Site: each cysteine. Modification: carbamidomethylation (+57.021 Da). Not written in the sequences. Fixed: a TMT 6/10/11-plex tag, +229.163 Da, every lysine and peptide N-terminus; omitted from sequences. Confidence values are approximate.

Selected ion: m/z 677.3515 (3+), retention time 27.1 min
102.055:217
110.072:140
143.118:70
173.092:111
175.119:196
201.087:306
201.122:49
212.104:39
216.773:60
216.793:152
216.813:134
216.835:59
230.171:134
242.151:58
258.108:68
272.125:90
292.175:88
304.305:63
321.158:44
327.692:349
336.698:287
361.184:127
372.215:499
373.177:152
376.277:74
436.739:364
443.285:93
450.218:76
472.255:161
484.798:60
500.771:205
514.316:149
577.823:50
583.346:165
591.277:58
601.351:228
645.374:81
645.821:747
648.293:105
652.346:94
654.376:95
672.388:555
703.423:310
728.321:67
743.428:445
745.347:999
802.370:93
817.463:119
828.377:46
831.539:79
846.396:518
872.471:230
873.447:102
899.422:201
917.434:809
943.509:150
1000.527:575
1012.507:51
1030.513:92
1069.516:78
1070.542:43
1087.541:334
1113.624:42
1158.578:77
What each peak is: y(7) at 745.347, y(9) at 917.434, b(10) at 1000.527, b(6) at 672.388, y(8) at 846.396, b(7) at 743.428, y(11) at 1087.541, int. AE at 201.087, b(8) at 872.471, b(5) at 601.351, imm E at 102.055, y(9)-H2O at 899.422, y(1) at 175.119, b(5)-H2O at 583.346, y(7)++ at 373.177, b(9) at 943.509, b(4) at 514.316, cleaved tag at 230.171, y(3) at 361.184, int. AT at 173.092, y(6) at 648.293, b(6)-H2O at 654.376, b(3) at 443.285, y(10) at 1030.513, int. AAE at 272.125, y(11)-H2O at 1069.516, y(12) at 1158.578, y(9)-H2O++ at 450.218, int. EAG at 258.108, y(7)-NH3 at 728.321, int. AGI at 242.151, y(5) at 591.277, y(10)-H2O at 1012.507, y(8)-H2O at 828.377, b(11) at 1113.624
Top hit: AAAASAAEAGIATPGTEGER
Estimated probability: 99%
Runners-up: n/a
PTMs: only the fixed ones; Chemical formula: C81[13C]4H141N24[15N]O32; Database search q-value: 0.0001; From protein: 26S proteasome non-ATPase regulatory subunit 4 (Psmd4, A6K2U1); Position in protein: 238-257; Species: Rattus norvegicus; Order not fixed by the main ion series: A1-A3, T16-E17, G18-E19

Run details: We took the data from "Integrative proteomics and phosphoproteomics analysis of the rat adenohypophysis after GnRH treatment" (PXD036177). The sample was prepared from Rattus norvegicus. The digestion used trypsin. Instrument and fragmentation method: Q Exactive HF, HCD.